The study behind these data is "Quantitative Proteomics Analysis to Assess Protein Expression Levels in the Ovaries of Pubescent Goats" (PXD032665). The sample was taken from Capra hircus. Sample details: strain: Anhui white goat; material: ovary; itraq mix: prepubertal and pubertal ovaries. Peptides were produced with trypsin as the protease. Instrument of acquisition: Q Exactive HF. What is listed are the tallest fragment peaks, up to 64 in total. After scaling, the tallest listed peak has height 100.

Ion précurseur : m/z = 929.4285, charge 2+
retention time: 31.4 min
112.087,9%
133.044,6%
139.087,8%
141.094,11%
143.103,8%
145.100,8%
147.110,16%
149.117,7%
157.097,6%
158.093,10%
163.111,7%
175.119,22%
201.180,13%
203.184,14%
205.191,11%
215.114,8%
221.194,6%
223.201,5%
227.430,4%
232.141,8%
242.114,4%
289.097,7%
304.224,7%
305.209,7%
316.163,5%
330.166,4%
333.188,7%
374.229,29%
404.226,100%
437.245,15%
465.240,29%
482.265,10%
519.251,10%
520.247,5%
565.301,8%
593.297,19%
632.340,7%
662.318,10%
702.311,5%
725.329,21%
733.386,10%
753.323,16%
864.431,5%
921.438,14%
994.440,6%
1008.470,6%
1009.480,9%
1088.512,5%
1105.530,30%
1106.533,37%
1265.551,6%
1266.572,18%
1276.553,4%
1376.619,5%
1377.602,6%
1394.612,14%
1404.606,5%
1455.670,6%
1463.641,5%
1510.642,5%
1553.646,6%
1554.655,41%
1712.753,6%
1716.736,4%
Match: [+304.2054]-C[+57.0215]QC[+57.0215]PSGMTLDATGR (almost certain)
Modified residues: an iTRAQ 8-plex tag on the N-terminus, carbamidomethylation on C1 and carbamidomethylation on C3
Mass error: -3.3 ppm
Explained intensity: 57%
Backbone bonds with an ion: 13 of 13
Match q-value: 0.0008
Precursor neutral mass: 1856.842 Da
Interpreted peaks:
* 404.226 = y4
* 1106.533 = y11 M+1
* 1105.530 = y11
* 465.240 = b1
* 175.119 = y1
* 725.329 = a3
* 593.297 = b2
* 753.323 = b3
* 437.245 = a1
* 921.438 = y9
* 158.093 = y1-NH3
* 519.251 = y5
* 733.386 = y7
* 112.087 = R-NH3 immonium
* 232.141 = y2
* 565.301 = a2
* 215.114 = y2-NH3
* 333.188 = y3
* 632.340 = y6
* 289.097 = internal QC[+57.0215]
* 133.044 = C(cam) immonium
* 1008.470 = y10
* 994.440 = b6
* 1265.551 = y12
* 864.431 = y8
* 316.163 = y3-NH3
* 1088.512 = y11-NH3
* 1376.619 = y13-NH3
* 242.114 = internal PSG
* 330.166 = internal TLD